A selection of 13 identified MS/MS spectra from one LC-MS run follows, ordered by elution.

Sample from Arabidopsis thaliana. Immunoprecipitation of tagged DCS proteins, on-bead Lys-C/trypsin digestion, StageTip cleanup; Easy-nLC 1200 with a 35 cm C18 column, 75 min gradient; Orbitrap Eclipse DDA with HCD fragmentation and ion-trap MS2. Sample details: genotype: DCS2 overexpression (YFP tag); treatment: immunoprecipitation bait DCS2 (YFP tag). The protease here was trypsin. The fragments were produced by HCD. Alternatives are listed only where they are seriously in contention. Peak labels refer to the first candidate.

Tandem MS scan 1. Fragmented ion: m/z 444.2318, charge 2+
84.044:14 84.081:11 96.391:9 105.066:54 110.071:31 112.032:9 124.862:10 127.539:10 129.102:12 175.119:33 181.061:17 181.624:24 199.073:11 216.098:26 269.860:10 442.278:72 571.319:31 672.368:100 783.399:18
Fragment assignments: 84.044: imm(E-H2O); 175.119: y1; 199.073: b2-NH3; 216.098: b2; 442.278: y4; 571.319: y5; 672.368: y6; 783.399: y7-NH3
Candidate: SQTEGPLR
Estimated probability: 99%
Mods: none
Chemical formula: C36H62N12O14
Protein: Light-harvesting complex-like protein OHP2, chloroplastic (OHP2, Q9FEC1)
Position in protein: 44-51

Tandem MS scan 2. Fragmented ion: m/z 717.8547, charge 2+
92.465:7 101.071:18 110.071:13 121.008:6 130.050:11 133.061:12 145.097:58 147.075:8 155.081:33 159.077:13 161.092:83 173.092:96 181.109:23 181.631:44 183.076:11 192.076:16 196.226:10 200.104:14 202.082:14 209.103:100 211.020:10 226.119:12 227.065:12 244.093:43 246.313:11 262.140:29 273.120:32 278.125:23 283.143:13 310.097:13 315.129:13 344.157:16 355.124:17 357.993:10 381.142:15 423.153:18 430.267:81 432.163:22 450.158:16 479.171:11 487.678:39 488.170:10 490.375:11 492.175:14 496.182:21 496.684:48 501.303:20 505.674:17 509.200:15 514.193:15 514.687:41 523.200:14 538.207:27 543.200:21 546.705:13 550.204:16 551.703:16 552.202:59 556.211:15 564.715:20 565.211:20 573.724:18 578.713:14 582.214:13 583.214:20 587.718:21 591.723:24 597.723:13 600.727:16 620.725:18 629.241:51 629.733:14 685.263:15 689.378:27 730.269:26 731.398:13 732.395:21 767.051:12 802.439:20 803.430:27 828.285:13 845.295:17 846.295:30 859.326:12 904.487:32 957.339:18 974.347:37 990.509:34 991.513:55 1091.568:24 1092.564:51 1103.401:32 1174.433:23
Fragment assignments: 159.077: b2; 273.120: b3; 344.157: b4; 430.267: y4; 501.303: y5; 731.398: y7; 802.439: y8; 990.509: y10; 1091.568: y11
Candidate: ASNATSTATEAPSVK
Estimated probability: 85%
Other contenders: none of these (15%)
Mods: none
Chemical formula: C58H99N17O25

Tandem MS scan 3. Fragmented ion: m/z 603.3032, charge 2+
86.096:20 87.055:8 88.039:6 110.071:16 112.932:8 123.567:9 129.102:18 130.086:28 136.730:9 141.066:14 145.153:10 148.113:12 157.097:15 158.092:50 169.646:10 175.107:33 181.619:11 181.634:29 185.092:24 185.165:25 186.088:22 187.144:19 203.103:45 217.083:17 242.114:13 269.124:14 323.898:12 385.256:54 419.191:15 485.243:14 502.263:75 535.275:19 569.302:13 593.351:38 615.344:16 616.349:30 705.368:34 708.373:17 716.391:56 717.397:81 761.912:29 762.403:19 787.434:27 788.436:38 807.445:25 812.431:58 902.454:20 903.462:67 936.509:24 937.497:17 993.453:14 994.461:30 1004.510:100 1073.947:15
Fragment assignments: 86.096: imm(L/I); 88.039: imm(D); 158.092: y1-NH3; 175.107: a2; 185.092: b2-H2O; 203.103: b2; 485.243: y4-NH3; 502.263: y4; 615.344: y5; 716.391: y6; 787.434: y7; 902.454: b9
Candidate: TTTDATLPTER
Estimated probability: 99%
Mods: none
Chemical formula: C49H84N14O21

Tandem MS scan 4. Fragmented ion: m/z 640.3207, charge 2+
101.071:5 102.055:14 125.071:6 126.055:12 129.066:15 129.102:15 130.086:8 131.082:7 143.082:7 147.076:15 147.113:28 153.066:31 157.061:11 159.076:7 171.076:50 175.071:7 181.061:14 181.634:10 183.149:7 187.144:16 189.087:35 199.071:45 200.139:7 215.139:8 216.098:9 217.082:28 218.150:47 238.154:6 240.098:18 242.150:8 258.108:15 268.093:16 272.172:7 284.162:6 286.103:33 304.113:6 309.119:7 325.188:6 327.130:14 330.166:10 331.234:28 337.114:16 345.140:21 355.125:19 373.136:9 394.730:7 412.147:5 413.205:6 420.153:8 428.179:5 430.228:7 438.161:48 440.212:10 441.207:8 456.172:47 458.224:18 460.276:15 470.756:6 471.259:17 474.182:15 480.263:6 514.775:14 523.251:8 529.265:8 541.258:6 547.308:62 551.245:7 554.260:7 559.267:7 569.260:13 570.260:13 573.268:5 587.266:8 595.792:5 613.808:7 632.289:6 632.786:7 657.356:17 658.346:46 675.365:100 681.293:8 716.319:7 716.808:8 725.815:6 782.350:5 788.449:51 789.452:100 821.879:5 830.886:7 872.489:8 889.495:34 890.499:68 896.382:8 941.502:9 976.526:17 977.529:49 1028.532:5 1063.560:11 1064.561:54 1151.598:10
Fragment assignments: 101.071: imm(Q); 102.055: a1; 129.102: y1-H2O; 130.086: y1-NH3; 147.113: y1; 189.087: a2; 199.071: b2-H2O; 200.139: y2-H2O; 217.082: b2; 218.150: y2; 286.103: b3-H2O; 304.113: b3; 327.130: internal-QSE-H2O; 330.166: internal-SEI; 331.234: y3; 345.140: internal-QSE; 373.136: b4-H2O; 394.730: y7++; 430.228: internal-STIQ; 458.224: internal-IQSE; 460.276: y4; 474.182: b5-H2O; 547.308: y5; 587.266: b6-H2O; 657.356: y6-H2O; 658.346: y6-NH3; 675.365: y6; 788.449: y7; 889.495: y8; 976.526: y9; 1063.560: y10
Candidate: ESSSTIQSEIAK
Estimated probability: 99%
Mods: none
Chemical formula: C52H90N14O23
Protein: Serine hydroxymethyltransferase 1, mitochondrial (SHM1, Q9SZJ5)
Position in protein: 480-491

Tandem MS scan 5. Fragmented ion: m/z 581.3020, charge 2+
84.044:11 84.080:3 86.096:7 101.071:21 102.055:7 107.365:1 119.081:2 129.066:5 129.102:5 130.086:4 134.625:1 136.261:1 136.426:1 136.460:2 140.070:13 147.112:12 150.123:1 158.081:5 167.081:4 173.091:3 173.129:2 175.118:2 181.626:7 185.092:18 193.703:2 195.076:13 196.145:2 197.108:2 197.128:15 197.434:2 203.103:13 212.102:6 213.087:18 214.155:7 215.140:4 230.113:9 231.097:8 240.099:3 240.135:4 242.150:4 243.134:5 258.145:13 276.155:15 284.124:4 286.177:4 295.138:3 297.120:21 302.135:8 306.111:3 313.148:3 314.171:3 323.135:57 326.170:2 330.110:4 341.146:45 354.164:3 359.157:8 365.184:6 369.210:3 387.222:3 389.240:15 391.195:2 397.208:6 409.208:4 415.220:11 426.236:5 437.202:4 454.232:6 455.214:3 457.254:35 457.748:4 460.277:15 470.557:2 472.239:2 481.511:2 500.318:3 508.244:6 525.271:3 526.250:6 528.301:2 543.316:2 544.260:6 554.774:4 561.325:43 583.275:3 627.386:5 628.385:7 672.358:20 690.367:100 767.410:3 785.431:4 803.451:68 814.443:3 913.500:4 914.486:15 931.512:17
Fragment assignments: 84.044: imm(E-H2O); 84.080: imm(K-NH3); 86.096: imm(L/I); 101.071: imm(Q); 102.055: a1; 129.102: y1-H2O; 130.086: y1-NH3; 147.112: y1; 173.091: internal-TA; 203.103: a2; 212.102: internal-TQ-H2O; 213.087: b2-H2O; 214.155: internal-QI-CO; 215.140: internal-IE-CO; 230.113: internal-TQ; 231.097: b2; 242.150: internal-QI; 243.134: internal-IE; 258.145: y2-H2O; 276.155: y2; 284.124: internal-ETA-H2O; 286.177: internal-TAL; 302.135: internal-ETA; 314.171: internal-ALE; 341.146: b3-H2O; 359.157: b3; 389.240: y3; 415.220: internal-IETA; 454.232: b4-H2O; 455.214: b4-NH3; 457.254: y8-H2O++; 457.748: y8-NH3++; 460.277: y4; 472.239: b4; 543.316: y5-H2O; 561.325: y5; 583.275: b5-H2O; 672.358: y6-H2O; 690.367: y6; 803.451: y7; 913.500: y8-H2O; 914.486: y8-NH3; 931.512: y8
Candidate: ETQIETALEK
Estimated probability: 99%
Mods: none
Chemical formula: C49H84N12O20
Protein: Syntaxin-71 (SYP71, Q9SF29)
Position in protein: 44-53

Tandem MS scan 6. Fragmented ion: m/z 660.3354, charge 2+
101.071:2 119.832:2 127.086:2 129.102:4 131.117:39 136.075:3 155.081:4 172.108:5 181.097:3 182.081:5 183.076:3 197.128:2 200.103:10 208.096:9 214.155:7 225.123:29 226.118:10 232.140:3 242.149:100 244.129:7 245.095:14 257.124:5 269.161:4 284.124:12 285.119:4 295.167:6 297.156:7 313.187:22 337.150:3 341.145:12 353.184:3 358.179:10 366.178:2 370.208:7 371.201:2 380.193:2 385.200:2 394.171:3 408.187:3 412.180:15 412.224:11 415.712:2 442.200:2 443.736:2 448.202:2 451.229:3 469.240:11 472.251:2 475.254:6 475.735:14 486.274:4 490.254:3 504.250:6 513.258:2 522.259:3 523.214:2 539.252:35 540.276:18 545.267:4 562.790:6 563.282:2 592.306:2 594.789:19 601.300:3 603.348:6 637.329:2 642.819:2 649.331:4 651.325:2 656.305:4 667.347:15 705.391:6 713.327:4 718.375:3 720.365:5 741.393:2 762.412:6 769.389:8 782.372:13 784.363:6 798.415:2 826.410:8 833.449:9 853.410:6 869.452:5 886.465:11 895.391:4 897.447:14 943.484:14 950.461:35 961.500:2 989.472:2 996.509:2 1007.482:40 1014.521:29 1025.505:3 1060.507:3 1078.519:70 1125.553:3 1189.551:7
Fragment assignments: 101.071: imm(Q); 127.086: internal-GP-CO; 136.075: imm(Y); 155.081: internal-GP; 172.108: internal-QA-CO; 182.081: y1; 200.103: internal-QA; 214.155: a2; 225.123: b2-NH3; 226.118: internal-AGP; 242.149: b2; 244.129: internal-DK; 245.095: internal-PM(+15.99); 257.124: internal-QAG; 284.124: internal-PAD; 295.167: y2; 297.156: internal-AGPA; 313.187: b3; 341.145: internal-GPAD; 353.184: b4-NH3; 358.179: internal-PM(+15.99)I; 370.208: b4; 442.200: y3; 443.736: y8-CH4SO++; 475.254: y4-CH4SO; 475.735: y8++; 486.274: internal-KPM(+15.99)I; 504.250: y9++; 513.258: b10++; 539.252: y4; 594.789: y11-H2O++; 603.348: y5-CH4SO; 651.325: precursor-H2O++; 656.305: internal-PADKPM(+15.99); 667.347: y5; 718.375: y6-CH4SO; 782.372: y6; 853.410: y7; 886.465: y8-CH4SO; 943.484: y9-CH4SO; 950.461: y8; 989.472: y9-H2O; 1007.482: y9; 1014.521: y10-CH4SO; 1025.505: b10; 1060.507: y10-H2O; 1078.519: y10; 1189.551: y11-NH3
Candidate: IQAGPADKPM(+15.99)IY
Estimated probability: 99%
Mods: oxidation on M10
Chemical formula: C59H94N14O18S

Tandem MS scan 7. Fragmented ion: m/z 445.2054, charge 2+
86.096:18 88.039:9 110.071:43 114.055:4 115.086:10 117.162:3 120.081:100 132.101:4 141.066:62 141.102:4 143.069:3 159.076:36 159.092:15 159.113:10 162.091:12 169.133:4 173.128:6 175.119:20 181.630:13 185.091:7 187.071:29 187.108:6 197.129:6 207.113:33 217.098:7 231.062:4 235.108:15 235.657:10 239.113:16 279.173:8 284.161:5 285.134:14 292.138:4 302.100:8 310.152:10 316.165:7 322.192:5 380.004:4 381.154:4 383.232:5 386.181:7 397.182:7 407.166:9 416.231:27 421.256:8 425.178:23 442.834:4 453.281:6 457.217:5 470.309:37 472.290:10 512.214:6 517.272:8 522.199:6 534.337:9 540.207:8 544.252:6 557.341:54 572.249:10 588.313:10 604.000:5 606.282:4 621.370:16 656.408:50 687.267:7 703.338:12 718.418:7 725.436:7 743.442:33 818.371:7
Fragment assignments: 86.096: imm(L/I); 88.039: imm(D); 110.071: imm(H); 120.081: imm(F); 132.101: y1; 159.076: a2; 187.071: b2; 279.173: y2; 292.138: internal-ATH-H2O; 302.100: b3; 310.152: internal-ATH; 386.181: internal-THF; 416.231: y3; 425.178: internal-DATH; 457.217: internal-ATHF; 517.272: y4; 588.313: y5; 703.338: y6; 818.371: y7
Candidate: ADDATHFL
Estimated probability: 95%
Mods: none
Chemical formula: C39H56N10O14
Protein: Clathrin heavy chain 2 (CHC2, Q0WLB5)
Position in protein: 1145-1152

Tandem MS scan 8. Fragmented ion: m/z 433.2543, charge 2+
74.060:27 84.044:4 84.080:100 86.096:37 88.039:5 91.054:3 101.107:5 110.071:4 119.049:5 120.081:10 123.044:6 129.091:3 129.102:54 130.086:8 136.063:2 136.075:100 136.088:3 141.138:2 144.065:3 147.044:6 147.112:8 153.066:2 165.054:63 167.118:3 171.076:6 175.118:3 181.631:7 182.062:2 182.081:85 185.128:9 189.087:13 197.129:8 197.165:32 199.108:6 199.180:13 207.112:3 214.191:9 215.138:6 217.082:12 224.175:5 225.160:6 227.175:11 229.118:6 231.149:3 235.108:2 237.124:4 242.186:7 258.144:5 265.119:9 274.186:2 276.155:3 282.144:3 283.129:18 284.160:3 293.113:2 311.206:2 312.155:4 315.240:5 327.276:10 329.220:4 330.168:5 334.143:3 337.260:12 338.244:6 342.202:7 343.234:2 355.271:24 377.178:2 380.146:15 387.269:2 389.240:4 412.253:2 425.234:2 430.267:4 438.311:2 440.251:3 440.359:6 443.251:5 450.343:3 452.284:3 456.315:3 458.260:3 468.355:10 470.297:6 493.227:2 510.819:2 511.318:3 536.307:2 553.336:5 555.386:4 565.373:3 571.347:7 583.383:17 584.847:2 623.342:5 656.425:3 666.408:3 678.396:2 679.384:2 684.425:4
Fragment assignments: 74.060: imm(T); 84.080: imm(K-NH3); 86.096: imm(L/I); 88.039: imm(D); 101.107: a1; 136.075: imm(Y); 182.081: y1; 214.191: a2; 224.175: b2-H2O; 225.160: b2-NH3; 242.186: b2; 265.119: y2-H2O; 283.129: y2; 312.155: internal-IDT-H2O; 327.276: a3; 330.168: internal-IDT; 337.260: b3-H2O; 338.244: b3-NH3; 342.202: internal-IID; 355.271: b3; 380.146: y3-H2O; 440.359: a4; 443.251: internal-IIDT; 450.343: b4-H2O; 468.355: b4; 493.227: y4-H2O; 555.386: a5; 565.373: b5-H2O; 583.383: b5; 684.425: b6
Candidate: KIIIDTY
Estimated probability: 98%
Mods: none
Chemical formula: C41H68N8O12

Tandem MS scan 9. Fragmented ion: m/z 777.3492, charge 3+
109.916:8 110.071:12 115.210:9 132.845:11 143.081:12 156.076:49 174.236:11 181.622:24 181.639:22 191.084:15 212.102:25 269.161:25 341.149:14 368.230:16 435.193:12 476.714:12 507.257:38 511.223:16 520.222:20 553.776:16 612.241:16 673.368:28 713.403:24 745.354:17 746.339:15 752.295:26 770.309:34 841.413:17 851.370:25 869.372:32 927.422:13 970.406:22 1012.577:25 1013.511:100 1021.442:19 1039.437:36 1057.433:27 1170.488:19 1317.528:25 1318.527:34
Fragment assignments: 110.071: imm(H); 156.076: y1; 212.102: internal-PN; 269.161: y2; 368.230: y3; 435.193: b9++; 476.714: b10-H2O++; 507.257: y9++; 520.222: b11-H2O++; 612.241: b6; 673.368: y6; 752.295: b8-H2O; 770.309: b8; 851.370: b9-H2O; 869.372: b9; 1013.511: y9; 1039.437: b11-H2O; 1170.488: b12-H2O; 1317.528: b13; 1318.527: b13 M+1
Candidate: DGSSHQGTVTSMEPNEGTFVLH
Estimated probability: 90%
Mods: none
Chemical formula: C97H148N28O37S

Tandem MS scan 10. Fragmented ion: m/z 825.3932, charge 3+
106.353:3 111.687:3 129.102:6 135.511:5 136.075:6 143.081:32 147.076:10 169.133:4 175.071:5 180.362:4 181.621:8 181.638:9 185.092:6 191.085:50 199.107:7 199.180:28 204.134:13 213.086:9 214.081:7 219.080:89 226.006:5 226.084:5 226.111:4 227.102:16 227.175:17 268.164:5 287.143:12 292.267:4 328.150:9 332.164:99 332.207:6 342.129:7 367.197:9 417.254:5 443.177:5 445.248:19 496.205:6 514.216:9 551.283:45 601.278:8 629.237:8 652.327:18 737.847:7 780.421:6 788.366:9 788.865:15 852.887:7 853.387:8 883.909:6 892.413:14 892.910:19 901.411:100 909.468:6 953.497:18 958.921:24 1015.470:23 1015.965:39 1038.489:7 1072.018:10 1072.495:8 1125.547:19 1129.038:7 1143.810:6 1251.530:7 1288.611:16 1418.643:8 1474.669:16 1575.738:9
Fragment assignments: 129.102: y1-H2O; 136.075: imm(Y); 185.092: internal-PS; 191.085: a2; 199.107: internal-TP; 199.180: internal-LI-CO; 204.134: y2; 213.086: internal-DP; 219.080: b2; 227.102: internal-PE; 227.175: internal-LI; 328.150: internal-PET; 332.164: b3; 342.129: internal-DPE; 367.197: y3; 417.254: a4; 443.177: internal-DPET; 445.248: b4; 514.216: internal-PETGE; 551.283: y5; 652.327: y6; 737.847: y13++; 780.421: y7; 788.366: y14++; 788.865: y14++ M+1; 852.887: y15++; 853.387: y15++ M+1; 892.413: y16-H2O++; 892.910: y16-NH3++; 901.411: y16++; 909.468: y8; 958.921: y17++; 1015.470: y18++; 1015.965: y18++ M+1; 1072.018: y19++; 1125.547: y10; 1288.611: y11; 1418.643: b13-H2O; 1474.669: y13; 1575.738: y14
Candidate: SMLILDPETGEYSEEKTPSYGK
Estimated probability: 99%
Mods: none
Chemical formula: C108H168N24O40S

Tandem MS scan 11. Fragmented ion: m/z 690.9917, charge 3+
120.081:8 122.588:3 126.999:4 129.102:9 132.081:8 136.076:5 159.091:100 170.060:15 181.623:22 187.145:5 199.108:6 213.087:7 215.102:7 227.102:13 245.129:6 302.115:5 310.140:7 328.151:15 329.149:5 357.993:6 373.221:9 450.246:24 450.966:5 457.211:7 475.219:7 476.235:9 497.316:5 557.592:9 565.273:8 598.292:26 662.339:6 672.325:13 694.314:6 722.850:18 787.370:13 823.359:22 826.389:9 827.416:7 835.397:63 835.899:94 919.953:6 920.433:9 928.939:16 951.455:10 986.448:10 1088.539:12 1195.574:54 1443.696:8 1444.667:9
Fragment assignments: 120.081: imm(F); 159.091: imm(W); 199.108: internal-PE-CO; 215.102: b2; 227.102: internal-PE; 245.129: internal-FP; 302.115: internal-DW; 310.140: internal-PET-H2O; 328.151: internal-PET; 373.221: internal-PFK; 450.246: y3; 475.219: internal-PETF; 476.235: y7++; 565.273: y4; 598.292: y9++; 694.314: y5; 823.359: y6; 826.389: y13-H2O++; 835.397: y13++; 835.899: y13++ M+1; 951.455: y7; 1195.574: y9; 1443.696: y11
Candidate: VDWPETFPFKEEDFQR isolated at M+1
Estimated probability: 99%
Mods: none
Chemical formula: C97H132N22O29

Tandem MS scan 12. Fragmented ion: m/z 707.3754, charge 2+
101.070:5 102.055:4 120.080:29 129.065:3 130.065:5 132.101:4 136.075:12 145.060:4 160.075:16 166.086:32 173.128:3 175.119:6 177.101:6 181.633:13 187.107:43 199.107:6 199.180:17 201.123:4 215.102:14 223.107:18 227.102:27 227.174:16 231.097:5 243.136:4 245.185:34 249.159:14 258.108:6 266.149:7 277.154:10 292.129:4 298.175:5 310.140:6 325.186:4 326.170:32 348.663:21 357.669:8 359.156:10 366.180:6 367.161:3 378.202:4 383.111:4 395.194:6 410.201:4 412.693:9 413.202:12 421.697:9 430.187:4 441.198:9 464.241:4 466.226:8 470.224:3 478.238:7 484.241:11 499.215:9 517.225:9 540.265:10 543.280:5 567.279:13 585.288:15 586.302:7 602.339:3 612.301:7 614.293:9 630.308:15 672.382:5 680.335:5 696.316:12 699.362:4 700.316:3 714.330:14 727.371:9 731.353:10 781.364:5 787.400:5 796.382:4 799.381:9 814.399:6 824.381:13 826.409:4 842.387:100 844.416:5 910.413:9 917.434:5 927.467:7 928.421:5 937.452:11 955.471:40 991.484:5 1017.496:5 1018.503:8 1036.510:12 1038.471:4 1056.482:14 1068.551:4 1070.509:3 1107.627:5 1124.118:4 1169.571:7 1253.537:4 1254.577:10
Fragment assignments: 101.070: imm(Q); 102.055: imm(E); 132.101: y1; 187.107: a2; 215.102: b2; 227.174: y2-H2O; 245.185: y2; 413.202: a4; 441.198: b4; 540.265: b5; 781.364: b8-H2O; 799.381: b8; 910.413: b9-H2O; 928.421: b9; 1038.471: b10-H2O; 1056.482: b10; 1169.571: b11
Candidate: DVPEVSATEQIIL
Estimated probability: 98%
Mods: none
Chemical formula: C62H104N14O23
Protein: DEAD-box ATP-dependent RNA helicase 35 (RH35, Q9LU46)
Position in protein: 64-76

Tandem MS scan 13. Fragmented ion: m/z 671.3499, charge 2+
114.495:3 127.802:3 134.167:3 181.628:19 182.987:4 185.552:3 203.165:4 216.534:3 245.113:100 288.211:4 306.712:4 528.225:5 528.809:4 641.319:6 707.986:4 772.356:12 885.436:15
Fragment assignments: 245.113: y2; 528.225: b5; 641.319: b6; 772.356: b7; 885.436: b8
Candidate: TPEEALMILVPE
Estimated probability: 90%
Mods: none
Chemical formula: C60H100N12O20S